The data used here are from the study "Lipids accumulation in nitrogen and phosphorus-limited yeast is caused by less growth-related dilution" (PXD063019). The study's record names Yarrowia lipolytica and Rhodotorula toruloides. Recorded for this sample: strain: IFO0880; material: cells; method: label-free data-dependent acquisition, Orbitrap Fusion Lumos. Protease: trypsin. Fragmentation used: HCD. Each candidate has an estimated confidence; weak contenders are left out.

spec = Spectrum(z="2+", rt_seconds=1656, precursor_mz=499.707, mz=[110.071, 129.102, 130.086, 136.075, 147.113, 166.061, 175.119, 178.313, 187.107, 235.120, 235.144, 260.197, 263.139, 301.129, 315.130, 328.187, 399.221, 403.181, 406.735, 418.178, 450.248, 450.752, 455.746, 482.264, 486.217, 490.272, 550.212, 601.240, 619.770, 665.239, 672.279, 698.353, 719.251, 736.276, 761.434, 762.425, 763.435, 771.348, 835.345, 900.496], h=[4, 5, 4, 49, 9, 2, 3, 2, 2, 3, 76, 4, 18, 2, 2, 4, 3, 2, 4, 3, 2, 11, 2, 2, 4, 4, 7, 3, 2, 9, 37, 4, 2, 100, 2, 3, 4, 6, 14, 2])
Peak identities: y1 = 175.119 | y3 = 550.212 | y4 = 665.239 | y5 = 736.276 | y6 = 835.345 | y6 2+ = 418.178 | b2 = 263.139 | y3-CH4SO = 486.217 | y4-CH4SO = 601.240 | y5-CH4SO = 672.279 | y5-NH3 = 719.251 | y6-CH4SO = 771.348 | a2 = 235.144 | immonium Y = 136.075
Possible sequences:
1. YVADM[+15.9949]C[+125.0477]R	near certain
Formula: C41H63N11O14S2
Theoretical neutral mass: 997.3997 Da
Bond coverage: 5 of 6
Precursor neutral mass: 997.399 Da
Order taken from the database: M5-C6